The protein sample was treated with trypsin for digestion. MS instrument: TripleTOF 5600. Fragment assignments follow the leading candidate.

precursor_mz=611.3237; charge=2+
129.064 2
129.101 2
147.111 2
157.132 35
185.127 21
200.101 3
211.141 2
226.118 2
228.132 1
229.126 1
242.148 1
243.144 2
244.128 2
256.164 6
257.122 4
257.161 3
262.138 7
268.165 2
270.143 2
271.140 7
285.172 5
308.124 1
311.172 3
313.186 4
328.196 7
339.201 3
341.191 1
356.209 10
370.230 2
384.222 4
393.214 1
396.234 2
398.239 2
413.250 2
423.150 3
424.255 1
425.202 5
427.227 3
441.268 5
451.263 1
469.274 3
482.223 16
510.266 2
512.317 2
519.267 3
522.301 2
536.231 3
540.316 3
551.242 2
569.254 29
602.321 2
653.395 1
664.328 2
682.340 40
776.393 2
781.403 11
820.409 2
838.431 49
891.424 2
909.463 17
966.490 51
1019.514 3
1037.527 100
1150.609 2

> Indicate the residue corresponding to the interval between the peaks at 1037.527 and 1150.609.
The two peaks differ by 113.082; this matches leucine or isoleucine (L/I), residue mass 113.084.

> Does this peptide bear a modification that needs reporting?
No, there is none to report.

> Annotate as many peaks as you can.
- 147.11: y1 +K
- 262.14: y2 +D
- 425.20: y3 +Y
- 482.22: y4 +G
- 569.25: y5 +S
- 682.34: y6 +L
- 781.40: y7 +V
- 838.43: y8 +G
- 909.46: y9 +A
- 966.49: y10 +G
- 1037.53: y11 +A
- 519.27: y11^2
- 1150.61: y12 +I
- 185.13: b2 +AI
- 256.16: b3 +A
- 313.19: b4 +G
- 384.22: b5 +A
- 540.32: b7 +GV
- 653.40: b8 +L
- 129.10: y1-H2O
- 244.13: y2-H2O
- 551.24: y5-H2O
- 664.33: y6-H2O
- 820.41: y8-H2O
- 1019.51: y11-H2O
- 510.27: y11-H2O^2
- 522.30: b7-H2O
- 157.13: a2
- 512.32: a7
- 602.32: precursor-H2O^2
- 129.06: internal AG
- 200.10: internal AGA
- 228.13: internal AGV
- 242.15: internal IAG
- 257.12: internal AGAG
- 308.12: internal SGY
- 423.15: internal SGYD

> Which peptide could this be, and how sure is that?
AIAGAGVLSGYDK (confident, 99%)

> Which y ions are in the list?
y1, y2, y3, y4, y5, y6, y7, y8, y9, y10, y11 and y12.

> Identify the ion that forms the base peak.
m/z 1037.527 is labelled y11, which refers to the last 11 residues (AGAGVLSGYDK), charge 1+.

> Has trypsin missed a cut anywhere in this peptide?
Missed cleavages: none.

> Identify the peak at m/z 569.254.
The peak at m/z 569.254 is assigned to y5, which represents the last 5 residues (SGYDK), charge 1+.